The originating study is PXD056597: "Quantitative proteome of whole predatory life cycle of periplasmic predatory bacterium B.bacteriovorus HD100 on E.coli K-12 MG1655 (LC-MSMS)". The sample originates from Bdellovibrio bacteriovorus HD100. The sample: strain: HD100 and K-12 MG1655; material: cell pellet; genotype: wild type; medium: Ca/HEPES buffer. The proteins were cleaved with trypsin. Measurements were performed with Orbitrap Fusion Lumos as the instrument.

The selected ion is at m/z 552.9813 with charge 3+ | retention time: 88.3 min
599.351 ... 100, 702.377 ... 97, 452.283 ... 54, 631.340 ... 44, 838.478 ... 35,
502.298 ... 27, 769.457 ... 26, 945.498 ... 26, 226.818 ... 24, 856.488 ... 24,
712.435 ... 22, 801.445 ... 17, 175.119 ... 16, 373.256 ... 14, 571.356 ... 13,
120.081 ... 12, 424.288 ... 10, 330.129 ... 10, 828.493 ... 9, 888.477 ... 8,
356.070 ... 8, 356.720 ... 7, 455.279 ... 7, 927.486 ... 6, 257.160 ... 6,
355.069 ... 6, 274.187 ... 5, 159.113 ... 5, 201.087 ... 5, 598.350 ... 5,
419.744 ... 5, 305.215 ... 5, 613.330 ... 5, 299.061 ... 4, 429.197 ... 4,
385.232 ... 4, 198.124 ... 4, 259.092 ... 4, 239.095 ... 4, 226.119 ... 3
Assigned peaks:
y1 +R 175.12
y2 +V 274.19
y3 +V 373.26
y4 +E 502.30
y5 +E 631.34
y6 +A 702.38
y7 +V 801.45
y8 +S 888.48
y9 +G 945.50
b1 +[+304.2071]-F 452.28
b2 +F 599.35
b3 +L 712.44
b4 +G 769.46
b5 +S 856.49
y2-NH3 257.16
y5-H2O 613.33
y9-H2O 927.49
b5-H2O 838.48
a1 424.29
a2 571.36
a5 828.49
int AE 201.09
int EE 259.09
int AEE 330.13
int VAEE 429.20
immonium F 120.08
whole tag 305.22
Interpretation: [+304.2071]-FFLGSVAEEVVR 99%
Formula: C71[13C]7H122N16[15N]2O21 | Calculated monoisotopic mass: 1655.9207 Da | Cleavages seen: 11 of 11 | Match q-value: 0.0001 | From protein: Universal stress protein (Bd3193, Q6MIG5) | Location: 124-135 | Species: Bdellovibrio bacteriovorus